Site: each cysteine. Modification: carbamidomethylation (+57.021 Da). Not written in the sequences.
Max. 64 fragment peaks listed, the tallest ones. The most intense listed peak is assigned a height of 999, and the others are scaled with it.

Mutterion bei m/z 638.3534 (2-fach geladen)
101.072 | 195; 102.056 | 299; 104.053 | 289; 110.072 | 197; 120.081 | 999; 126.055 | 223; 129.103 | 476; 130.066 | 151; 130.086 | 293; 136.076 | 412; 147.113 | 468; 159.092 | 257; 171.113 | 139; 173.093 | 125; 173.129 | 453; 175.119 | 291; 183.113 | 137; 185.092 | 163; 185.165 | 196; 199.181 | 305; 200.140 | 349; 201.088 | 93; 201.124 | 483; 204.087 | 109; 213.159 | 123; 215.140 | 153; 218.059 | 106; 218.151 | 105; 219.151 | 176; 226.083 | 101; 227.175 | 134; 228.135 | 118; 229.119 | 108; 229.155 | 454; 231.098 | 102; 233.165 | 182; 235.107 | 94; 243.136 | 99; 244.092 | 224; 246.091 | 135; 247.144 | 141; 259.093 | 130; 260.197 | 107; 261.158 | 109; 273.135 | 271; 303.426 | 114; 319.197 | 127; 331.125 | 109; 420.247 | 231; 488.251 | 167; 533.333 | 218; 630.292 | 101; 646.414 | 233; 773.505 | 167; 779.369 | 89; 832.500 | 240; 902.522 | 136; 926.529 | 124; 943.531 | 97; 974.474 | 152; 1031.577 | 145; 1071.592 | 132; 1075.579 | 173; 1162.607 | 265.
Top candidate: ISDQWLLTTAK, probability 0.99
PTMs: none; Monoisotopic mass: 1274.6871 Da; Precursor mass error: +4.1 ppm; Explained intensity: 38%; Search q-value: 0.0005; Protein: Haptoglobin (Hp, Q61646); Position in protein: 133-143; Taxon: Mus musculus; Cleavage: one end was not made by the enzyme
Identified fragments:
101.07  imm(Q)
129.10  y1-H2O
130.09  y1-NH3
147.11  y1
159.09  imm(W)
173.13  a2
183.11  b2-H2O
200.14  y2-H2O
201.12  b2
218.15  y2
319.20  y3
331.13  SDQ internal
420.25  y4
533.33  y5
630.29  b5
646.41  y6
832.50  y7
943.53  y8-NH3
1075.58  y9
1162.61  y10

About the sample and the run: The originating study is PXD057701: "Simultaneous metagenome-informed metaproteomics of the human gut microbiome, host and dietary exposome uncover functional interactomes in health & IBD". Species listed for the study: Homo sapiens and Mus musculus. The digest was prepared with trypsin. Fragmentation mode: HCD.